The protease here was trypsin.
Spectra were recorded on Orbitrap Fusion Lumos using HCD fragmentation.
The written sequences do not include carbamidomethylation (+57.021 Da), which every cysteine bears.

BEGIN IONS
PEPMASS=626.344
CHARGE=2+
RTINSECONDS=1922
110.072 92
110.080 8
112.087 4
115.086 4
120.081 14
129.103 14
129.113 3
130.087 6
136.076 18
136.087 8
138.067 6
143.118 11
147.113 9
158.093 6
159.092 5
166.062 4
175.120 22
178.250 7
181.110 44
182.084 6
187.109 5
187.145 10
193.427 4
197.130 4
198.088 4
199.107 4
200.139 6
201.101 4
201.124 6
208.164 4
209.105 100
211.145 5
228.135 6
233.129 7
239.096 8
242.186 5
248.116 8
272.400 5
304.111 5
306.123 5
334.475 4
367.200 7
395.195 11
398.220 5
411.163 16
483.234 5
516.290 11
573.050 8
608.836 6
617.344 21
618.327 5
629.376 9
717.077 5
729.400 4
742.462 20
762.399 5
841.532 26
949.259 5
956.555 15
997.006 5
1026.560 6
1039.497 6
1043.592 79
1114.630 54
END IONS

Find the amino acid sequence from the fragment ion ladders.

A neutral mass of 1250.673 Da follows from the precursor at m/z 626.344 with charge 2+.

y ladder as read from the C-terminus, with water plus a proton (19.018) as the base:
y1 175.120: +156.102 = R
y 516.290: +341.170 = a stretch of undetermined residues
y 629.376: +113.086 = L/I
y 742.462: +113.086 = L/I
y 841.532: +99.070 = V
y 956.555: +115.023 = D
y 1043.592: +87.037 = S
y 1114.630: +71.038 = A
Difference between MH+ and the last y ion: 137.05 = H

b-ion series, N-terminus onward, starting at 1.007 (a proton):
b2 209.105: +208.098 = a gap (could be A + H, in either order)
b4 411.163: +202.058 = a gap (could be A + M, or D + S, in either order)

Reading, N- to C-terminus: HASDVLL{341.170}R (unresolved stretches are given as masses). Leu and Ile weigh the same, so both are written L.

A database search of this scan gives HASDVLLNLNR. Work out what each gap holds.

341.170: NLN, 341.170 by calculation
Peptide mass: 1250.673 Da (calculated).

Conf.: confident, 99%
Matched peaks: 209.105 is b2, 110.072 is H immonium, 1043.592 is y9, 1114.630 is y10, 181.110 is a2, 841.532 is y7, 175.120 is y1, 617.344 is precursor-H2O++, 742.462 is y6, 411.163 is b4, 956.555 is y8, 516.290 is y4, 629.376 is y5, 228.135 is int. LN, 158.093 is y1-NH3, 1026.560 is y9-NH3, 200.139 is int. LN-CO, 112.087 is R-NH3 immonium, 129.113 is R immonium